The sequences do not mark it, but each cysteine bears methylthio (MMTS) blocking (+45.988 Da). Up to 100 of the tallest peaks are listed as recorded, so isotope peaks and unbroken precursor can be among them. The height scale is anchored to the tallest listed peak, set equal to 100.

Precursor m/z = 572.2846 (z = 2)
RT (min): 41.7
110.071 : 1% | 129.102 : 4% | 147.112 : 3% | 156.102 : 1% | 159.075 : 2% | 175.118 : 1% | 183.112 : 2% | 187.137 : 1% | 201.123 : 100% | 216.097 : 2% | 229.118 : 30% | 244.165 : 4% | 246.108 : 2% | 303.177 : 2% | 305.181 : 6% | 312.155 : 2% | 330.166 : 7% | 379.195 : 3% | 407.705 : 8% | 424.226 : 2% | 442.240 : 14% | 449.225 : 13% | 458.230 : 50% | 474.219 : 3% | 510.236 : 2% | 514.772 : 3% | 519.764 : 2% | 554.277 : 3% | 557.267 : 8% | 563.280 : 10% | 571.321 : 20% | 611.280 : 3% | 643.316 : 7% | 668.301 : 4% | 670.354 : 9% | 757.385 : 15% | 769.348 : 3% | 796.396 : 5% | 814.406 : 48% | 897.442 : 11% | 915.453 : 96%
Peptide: DITGSLDHGTK (0.99)
Mods: none
Molecular formula: C47H78N14O19
Bond coverage: 9 of 10
Source protein: SAC domain-containing protein (POCTA_138.1.T1330191, A0A8S1XTX7)
Position in protein: 492-502
Neutral mass: 1142.555 Da
Marked peaks:
| m/z | ion |
|---|---|
| 110.071 | Imm-H |
| 129.102 | y1-H2O |
| 147.112 | y1 |
| 159.075 | int TG |
| 201.123 | a2 |
| 229.118 | b2 |
| 246.108 | int TGS |
| 305.181 | y3 |
| 312.155 | b3-H2O |
| 330.166 | b3 |
| 379.195 | y7^2+ |
| 407.705 | y8^2+ |
| 424.226 | y4-H2O |
| 442.240 | y4 |
| 449.225 | y9-H2O^2+ |
| 458.230 | y9^2+ |
| 474.219 | b5 |
| 514.772 | y10^2+ |
| 557.267 | y5 |
| 563.280 | precursor-H2O^2+ |
| 670.354 | y6 |
| 757.385 | y7 |
| 796.396 | y8-H2O |
| 814.406 | y8 |
| 897.442 | y9-H2O |
| 915.453 | y9 |

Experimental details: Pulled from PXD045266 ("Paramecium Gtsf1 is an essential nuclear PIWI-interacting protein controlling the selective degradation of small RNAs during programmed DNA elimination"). The analysed material came from Paramecium triaurelia. The sample: strain: 51; material: whole cells; time: about 1.5 h before onset of autogamy; extract: anti-FLAG immunoprecipitation. Protease: trypsin. Source instrument: LTQ Orbitrap Elite.